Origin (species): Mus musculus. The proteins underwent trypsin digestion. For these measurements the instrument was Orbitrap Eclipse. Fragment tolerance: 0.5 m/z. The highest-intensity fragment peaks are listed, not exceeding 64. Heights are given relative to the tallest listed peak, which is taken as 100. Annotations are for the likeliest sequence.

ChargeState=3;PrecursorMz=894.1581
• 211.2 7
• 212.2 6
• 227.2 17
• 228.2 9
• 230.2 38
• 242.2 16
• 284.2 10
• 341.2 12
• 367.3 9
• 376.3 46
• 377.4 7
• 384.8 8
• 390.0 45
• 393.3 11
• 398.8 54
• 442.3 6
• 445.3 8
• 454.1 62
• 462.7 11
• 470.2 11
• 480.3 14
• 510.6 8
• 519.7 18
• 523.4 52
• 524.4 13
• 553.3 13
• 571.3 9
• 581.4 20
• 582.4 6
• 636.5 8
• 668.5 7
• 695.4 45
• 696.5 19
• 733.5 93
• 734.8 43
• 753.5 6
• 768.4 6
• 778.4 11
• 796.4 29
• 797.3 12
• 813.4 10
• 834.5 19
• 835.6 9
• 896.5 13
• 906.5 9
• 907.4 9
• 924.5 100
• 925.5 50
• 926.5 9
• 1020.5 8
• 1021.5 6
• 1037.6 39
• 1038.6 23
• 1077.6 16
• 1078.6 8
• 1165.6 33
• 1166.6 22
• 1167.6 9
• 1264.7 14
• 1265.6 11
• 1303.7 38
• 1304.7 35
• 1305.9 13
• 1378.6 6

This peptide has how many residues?
The peptide is 20 residues long.

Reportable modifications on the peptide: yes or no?
Yes, the peptide carries a TMT 6/10/11-plex tag on the N-terminus and a TMT 6/10/11-plex tag on K20.

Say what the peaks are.
376.3  y(1) +K(tmt)
523.4  y(2) +F
636.5  y(3) +I
733.5  y(4) +P
367.3  y(4)++
834.5  y(5) +T
1077.6  y(8) +GGE
1303.7  y(10) +PE
393.3  b(1) +(tmt)-Y
480.3  b(2) +S
581.4  b(3) +T
695.4  b(4) +N
796.4  b(5) +T
398.8  b(5)++
924.5  b(6) +Q
462.7  b(6)++
1037.6  b(7) +I
1165.6  b(8) +Q
1264.7  b(9) +V
778.4  b(5)-H2O
906.5  b(6)-H2O
553.3  a(3)
768.4  a(5)
896.5  a(6)
377.4  y(1) isotope
524.4  y(2) isotope
582.4  b(3) isotope
696.5  b(4) isotope
797.3  b(5) isotope
835.6  y(5) isotope
925.5  b(6) isotope
1038.6  b(7) isotope
1078.6  y(8) isotope
1166.6  b(8) isotope
1265.6  b(9) isotope
1304.7  y(10) isotope

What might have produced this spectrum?
(tmt)-YSTNTQIQVLPEGGETPIFK(tmt)
Confidence in the match: 99%